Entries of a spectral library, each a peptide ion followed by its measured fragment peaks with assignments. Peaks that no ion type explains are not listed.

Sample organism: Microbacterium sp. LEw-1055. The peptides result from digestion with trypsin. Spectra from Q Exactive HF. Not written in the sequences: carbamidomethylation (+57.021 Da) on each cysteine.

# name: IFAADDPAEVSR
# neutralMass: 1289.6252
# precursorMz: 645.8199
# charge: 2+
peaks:
120.08=1000 imm. F
658.35=813 y6
233.16=687 a2
261.16=461 b2
1030.48=289 y10
959.44=121 y9
773.38=107 y7
175.12=101 y1
$$$$
Posterior probability: 85%
Next best: LFAADDPAEVSR (10%)

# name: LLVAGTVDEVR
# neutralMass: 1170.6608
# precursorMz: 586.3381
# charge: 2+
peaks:
86.10=1000 imm. L/I
199.18=744 a2
227.17=586 b2
775.40=307 y7
846.43=263 y8
945.50=186 y9
403.23=146 y3
175.12=132 y1
274.19=110 y2
143.12=60 int. VA-CO
171.11=54 int. VA
326.24=38 b3
$$$$
Posterior probability: 99%